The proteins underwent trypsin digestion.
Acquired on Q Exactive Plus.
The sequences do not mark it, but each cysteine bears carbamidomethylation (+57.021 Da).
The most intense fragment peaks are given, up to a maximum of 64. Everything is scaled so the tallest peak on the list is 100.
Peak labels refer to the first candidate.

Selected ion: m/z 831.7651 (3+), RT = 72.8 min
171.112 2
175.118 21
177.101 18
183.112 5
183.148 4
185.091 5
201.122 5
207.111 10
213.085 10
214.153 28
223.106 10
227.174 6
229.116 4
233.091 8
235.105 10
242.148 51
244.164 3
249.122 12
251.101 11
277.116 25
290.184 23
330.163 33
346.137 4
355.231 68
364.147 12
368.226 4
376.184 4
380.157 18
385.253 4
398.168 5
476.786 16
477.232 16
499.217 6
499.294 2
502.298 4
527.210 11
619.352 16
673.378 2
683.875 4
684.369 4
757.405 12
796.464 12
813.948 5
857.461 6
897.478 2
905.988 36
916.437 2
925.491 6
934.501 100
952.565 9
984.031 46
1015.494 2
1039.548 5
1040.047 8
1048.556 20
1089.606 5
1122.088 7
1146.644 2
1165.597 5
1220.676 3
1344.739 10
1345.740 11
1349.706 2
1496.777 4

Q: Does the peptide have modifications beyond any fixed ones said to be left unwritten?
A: No, none to report.

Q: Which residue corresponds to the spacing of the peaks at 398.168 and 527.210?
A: Peak-to-peak difference 129.042; matches glutamate (E), residue mass 129.043.

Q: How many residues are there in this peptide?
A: It has 22 residues.

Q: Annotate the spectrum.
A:
- 175.118: y1 +R
- 385.253: y3 +PL
- 499.294: y4 +N
- 796.464: y7 +PSL
- 952.565: y8 +R
- 476.786: y8(2+)
- 619.352: y11(2+) +GLD
- 683.875: y12(2+) +E
- 757.405: y13(2+) +F
- 813.948: y14(2+) +I
- 857.461: y15(2+) +S
- 905.988: y16(2+) +P
- 934.501: y17(2+) +G
- 984.031: y18(2+) +V
- 1048.556: y19(2+) +E
- 1122.088: y20(2+) +F
- 1165.597: y21(2+) +S
- 251.101: b2 +YS
- 398.168: b3 +F
- 527.210: b4 +E
- 368.226: y3-NH3
- 1220.676: y11-NH3
- 1349.706: y12-NH3
- 1496.777: y13-NH3
- 897.478: y16-NH3(2+)
- 925.491: y17-H2O(2+)
- 1039.548: y19-H2O(2+)
- 1040.047: y19-NH3(2+)
- 233.091: b2-H2O
- 380.157: b3-H2O
- 223.106: a2
- 499.217: a4
- 171.112: internal GL
- 183.112: internal SI-H2O
- 185.091: internal PS
- 201.122: internal SI
- 207.111: internal SF-CO
- 229.116: internal EV
- 235.105: internal SF
- 249.122: internal FE-CO
- 277.116: internal FE
- 346.137: internal SFE-H2O
- 364.147: internal SFE
- 376.184: internal FEV
- 477.232: internal SIFE

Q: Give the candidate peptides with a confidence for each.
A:
* YSFEVGPSIFEGLDRPSLNPLR | 99%

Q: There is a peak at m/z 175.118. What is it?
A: Peak m/z 175.118 -> y1: the last residue (R), charge 1+.

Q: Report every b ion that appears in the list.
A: b2, b3 and b4.

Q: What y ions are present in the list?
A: y1, y3, y4, y7, y8, y11, y12, y13, y14, y15, y16, y17, y18, y19, y20 and y21.

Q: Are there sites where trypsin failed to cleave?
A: No missed sites.